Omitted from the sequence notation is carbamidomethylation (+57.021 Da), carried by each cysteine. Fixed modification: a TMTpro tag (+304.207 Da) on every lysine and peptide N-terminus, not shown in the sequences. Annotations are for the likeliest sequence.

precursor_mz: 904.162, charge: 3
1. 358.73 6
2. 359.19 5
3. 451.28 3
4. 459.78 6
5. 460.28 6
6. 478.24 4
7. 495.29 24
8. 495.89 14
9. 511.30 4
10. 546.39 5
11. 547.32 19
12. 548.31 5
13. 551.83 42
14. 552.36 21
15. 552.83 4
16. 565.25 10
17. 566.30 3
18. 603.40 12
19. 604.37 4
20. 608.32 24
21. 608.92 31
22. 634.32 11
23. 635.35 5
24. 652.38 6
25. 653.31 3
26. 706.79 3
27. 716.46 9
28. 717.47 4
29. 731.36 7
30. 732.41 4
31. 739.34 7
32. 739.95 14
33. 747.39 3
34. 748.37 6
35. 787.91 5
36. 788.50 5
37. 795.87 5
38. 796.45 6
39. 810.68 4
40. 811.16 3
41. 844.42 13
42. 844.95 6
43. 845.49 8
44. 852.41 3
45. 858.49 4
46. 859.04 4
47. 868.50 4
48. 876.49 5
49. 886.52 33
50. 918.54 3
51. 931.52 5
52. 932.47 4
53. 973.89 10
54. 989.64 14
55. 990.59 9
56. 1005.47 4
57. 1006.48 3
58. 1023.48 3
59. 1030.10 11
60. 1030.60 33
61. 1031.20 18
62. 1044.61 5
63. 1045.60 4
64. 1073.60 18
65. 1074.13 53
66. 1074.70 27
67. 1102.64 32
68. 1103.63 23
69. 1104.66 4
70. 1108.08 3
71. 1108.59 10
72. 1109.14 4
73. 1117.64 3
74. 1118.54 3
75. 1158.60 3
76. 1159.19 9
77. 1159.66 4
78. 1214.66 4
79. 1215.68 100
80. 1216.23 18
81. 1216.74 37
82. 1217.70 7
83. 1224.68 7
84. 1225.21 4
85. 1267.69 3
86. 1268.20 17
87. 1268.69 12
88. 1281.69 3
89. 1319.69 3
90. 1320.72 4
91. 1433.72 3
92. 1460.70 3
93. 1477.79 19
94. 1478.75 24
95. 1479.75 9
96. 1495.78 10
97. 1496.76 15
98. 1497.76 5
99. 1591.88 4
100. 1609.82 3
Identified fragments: 478.24 y5 | 565.25 y6 | 652.38 y7 | 1023.48 y10 | 1495.78 y14 | 546.39 b3 | 603.40 b4 | 716.46 b5 | 918.54 b7 | 989.64 b8 | 495.29 b8(2+) | 1102.64 b9 | 551.83 b9(2+) | 1215.68 b10 | 608.32 b10(2+) | 787.91 b13(2+) | 844.42 b14(2+) | 973.89 b16(2+) | 1030.10 b17(2+) | 1073.60 b18(2+) | 1267.69 b22(2+) | 359.19 y4-H2O | 460.28 y5-H2O | 547.32 y6-H2O | 634.32 y7-H2O | 747.39 y8-H2O | 876.49 y9-H2O | 1005.47 y10-H2O | 1477.79 y14-H2O | 548.31 y6-H2O+i | 566.30 y6+i | 604.37 b4+i | 635.35 y7-H2O+i | 653.31 y7+i | 717.47 b5+i | 990.59 b8+i | 1006.48 y10-H2O+i | 1103.63 b9+i
Match: GALGLSDAILPVYLEEISSTLSGT (probable, 90%)
Mods: only the fixed ones
Calculated monoisotopic mass: 2709.4649 Da
Cleavages seen: 14 of 23
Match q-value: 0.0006
Protein: Desferrioxamine E biosynthesis protein DesD, Siderophore synthetase superfamily, group C, Siderophore synthetase component, ligase (KY5_2924, A0A291Q8I5)
Residues: 98-121
Taxon: Streptomyces formicae
Neutral mass: 2709.464 Da

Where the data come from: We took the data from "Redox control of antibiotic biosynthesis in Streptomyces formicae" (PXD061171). Origin (species): Streptomyces formicae. Conditions of this sample: material: whole-cell biomass; medium: SFM agar; time: 5 days growth. Peptides were generated by digestion with trypsin. The fragmentation method was CID, and the measurements were made on Orbitrap Eclipse. Fragment tolerance: 0.5 m/z.